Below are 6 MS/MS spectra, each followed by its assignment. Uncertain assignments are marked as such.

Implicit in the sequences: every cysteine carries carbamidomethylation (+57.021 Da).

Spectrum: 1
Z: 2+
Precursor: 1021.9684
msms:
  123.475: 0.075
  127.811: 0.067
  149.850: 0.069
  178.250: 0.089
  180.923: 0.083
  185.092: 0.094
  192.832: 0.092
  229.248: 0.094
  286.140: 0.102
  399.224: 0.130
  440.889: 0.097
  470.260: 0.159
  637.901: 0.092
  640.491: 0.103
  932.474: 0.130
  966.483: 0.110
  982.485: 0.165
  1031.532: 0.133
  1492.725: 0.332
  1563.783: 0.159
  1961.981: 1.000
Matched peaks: no ion series assigned
Sequence: no confident match
Measured neutral mass: 2041.922 Da

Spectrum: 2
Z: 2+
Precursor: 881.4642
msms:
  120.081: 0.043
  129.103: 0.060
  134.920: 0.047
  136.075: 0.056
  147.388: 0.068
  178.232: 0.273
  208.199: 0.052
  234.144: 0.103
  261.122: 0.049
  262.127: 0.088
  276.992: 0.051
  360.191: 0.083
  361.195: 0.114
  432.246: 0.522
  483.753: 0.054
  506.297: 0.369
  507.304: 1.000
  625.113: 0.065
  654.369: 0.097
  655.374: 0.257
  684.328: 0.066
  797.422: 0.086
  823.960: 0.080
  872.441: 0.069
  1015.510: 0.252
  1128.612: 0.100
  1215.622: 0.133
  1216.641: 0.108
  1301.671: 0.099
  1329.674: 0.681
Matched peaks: no ion series assigned
Sequence: unassigned
Measured neutral mass: 1760.914 Da

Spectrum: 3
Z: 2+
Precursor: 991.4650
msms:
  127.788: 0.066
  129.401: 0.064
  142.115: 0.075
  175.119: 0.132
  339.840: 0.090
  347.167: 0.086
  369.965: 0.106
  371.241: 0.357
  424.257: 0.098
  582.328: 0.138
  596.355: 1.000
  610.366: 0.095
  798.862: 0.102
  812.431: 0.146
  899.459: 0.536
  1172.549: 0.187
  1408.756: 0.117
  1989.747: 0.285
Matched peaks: no ion series assigned
Sequence: unknown
Measured neutral mass: 1980.915 Da

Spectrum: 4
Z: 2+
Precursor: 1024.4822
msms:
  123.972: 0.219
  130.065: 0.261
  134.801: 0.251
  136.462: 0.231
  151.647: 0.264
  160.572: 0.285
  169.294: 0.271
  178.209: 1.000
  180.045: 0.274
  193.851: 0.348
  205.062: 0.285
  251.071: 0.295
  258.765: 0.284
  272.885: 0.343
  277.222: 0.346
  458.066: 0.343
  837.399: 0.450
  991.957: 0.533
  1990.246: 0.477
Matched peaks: no ion series assigned
Sequence: unknown
Measured neutral mass: 2046.950 Da

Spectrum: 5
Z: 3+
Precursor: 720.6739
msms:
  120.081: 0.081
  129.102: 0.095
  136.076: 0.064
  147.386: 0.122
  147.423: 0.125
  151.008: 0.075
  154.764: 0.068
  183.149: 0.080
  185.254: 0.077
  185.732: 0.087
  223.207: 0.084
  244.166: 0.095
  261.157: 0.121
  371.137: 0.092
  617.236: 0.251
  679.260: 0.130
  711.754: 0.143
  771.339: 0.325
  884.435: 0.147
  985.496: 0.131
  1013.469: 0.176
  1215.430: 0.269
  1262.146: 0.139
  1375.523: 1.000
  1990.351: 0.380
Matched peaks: no ion series assigned
Sequence: no confident match
Measured neutral mass: 2159.000 Da

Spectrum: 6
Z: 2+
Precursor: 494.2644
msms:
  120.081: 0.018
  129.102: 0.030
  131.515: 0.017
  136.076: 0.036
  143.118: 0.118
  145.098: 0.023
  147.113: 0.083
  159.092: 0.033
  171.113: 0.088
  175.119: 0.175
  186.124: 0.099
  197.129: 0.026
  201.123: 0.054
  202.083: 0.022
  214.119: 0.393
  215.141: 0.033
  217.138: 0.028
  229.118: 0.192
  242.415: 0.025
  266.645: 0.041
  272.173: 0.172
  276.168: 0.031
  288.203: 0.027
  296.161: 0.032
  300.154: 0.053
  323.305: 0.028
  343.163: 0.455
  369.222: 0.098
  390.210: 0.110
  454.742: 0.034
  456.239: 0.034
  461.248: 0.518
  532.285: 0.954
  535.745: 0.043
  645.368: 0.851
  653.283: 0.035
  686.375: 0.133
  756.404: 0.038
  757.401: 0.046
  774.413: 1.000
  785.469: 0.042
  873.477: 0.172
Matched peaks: no ion series assigned
Sequence: no confident match
Measured neutral mass: 986.514 Da

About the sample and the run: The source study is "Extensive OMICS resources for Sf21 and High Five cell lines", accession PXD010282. Species in the dataset: Spodoptera frugiperda and Trichoplusia ni. The digestion used trypsin. Peaks come from MaxQuant's processed lists, in which most multiply charged fragments are given as 1+.